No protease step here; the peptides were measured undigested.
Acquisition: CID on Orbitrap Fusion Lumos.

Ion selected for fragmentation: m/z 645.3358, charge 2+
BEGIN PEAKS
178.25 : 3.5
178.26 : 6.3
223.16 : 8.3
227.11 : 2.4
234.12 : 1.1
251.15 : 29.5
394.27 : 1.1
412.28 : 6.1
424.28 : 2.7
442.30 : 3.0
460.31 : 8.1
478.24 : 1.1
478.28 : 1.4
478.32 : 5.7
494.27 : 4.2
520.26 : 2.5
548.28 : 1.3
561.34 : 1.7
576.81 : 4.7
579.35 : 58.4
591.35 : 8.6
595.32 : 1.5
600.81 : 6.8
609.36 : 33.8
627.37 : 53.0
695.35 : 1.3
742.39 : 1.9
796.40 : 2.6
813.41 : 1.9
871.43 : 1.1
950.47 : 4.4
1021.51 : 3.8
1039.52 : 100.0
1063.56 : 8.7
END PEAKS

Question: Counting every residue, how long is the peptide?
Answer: It has 12 residues.

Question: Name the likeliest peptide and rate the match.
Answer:
* HLPAEFTPAVHA (0.99)

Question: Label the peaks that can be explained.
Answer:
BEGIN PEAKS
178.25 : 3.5 ?
178.26 : 6.3 ?
223.16 : 8.3 a2
227.11 : 2.4 y2
234.12 : 1.1 ?
251.15 : 29.5 b2
394.27 : 1.1 ?
412.28 : 6.1 ?
424.28 : 2.7 ?
442.30 : 3.0 ?
460.31 : 8.1 ?
478.24 : 1.1 ?
478.28 : 1.4 ?
478.32 : 5.7 ?
494.27 : 4.2 y5
520.26 : 2.5 y10++
548.28 : 1.3 b5
561.34 : 1.7 ?
576.81 : 4.7 y11++
579.35 : 58.4 ?
591.35 : 8.6 ?
595.32 : 1.5 y6
600.81 : 6.8 b11++
609.36 : 33.8 ?
627.37 : 53.0 ?
695.35 : 1.3 b6
742.39 : 1.9 y7
796.40 : 2.6 b7
813.41 : 1.9 ?
871.43 : 1.1 y8
950.47 : 4.4 ?
1021.51 : 3.8 y10-H2O
1039.52 : 100.0 y10
1063.56 : 8.7 b10
END PEAKS

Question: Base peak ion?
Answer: That peak, m/z 1039.52, is y10: the last 10 residues (PAEFTPAVHA), charge 1+.